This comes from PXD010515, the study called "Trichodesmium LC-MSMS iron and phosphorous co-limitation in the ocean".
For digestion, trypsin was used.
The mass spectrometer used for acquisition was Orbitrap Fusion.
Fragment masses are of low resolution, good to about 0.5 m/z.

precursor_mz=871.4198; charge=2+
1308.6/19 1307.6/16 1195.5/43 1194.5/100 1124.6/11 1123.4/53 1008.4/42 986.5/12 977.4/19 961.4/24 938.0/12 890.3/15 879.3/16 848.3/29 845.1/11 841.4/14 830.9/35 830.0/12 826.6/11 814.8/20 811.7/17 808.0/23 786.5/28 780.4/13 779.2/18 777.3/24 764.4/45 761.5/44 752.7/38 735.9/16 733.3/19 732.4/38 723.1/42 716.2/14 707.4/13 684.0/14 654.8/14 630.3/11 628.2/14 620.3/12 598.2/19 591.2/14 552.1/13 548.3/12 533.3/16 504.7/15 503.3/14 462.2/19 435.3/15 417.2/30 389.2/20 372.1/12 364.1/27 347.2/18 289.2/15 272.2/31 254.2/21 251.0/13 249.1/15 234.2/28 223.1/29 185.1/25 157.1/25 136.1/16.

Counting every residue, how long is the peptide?
Its length is 15 residues.

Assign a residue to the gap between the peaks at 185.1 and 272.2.
The residue mass of serine (S) is 87.0, which matches the gap of 87.1.

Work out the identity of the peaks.
136.1 (immonium Y), 157.1 (a2), 185.1 (b2), 234.2 (y2), 254.2 (b3-H2O), 272.2 (b3), 347.2 (y3), 417.2 (b4-H2O), 435.3 (b4), 462.2 (y4), 504.7 (y8^2+), 548.3 (b5), 591.2 (y5), 735.9 (y12^2+), 879.3 (y7), 1008.4 (y8), 1123.4 (y9), 1124.6 (y9 isotope), 1194.5 (y10), 1195.5 (y10 isotope), 1307.6 (y11)

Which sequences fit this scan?
ALSYLADEC(cam)KEDISK (near certain)

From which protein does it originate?
Mo-dependent nitrogenase-like (Tery_4114, Q10XA2), residues 224 to 238.

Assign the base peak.
The peak at m/z 1194.5 is assigned to y10, which represents the last 10 residues (ADECKEDISK), charge 1+.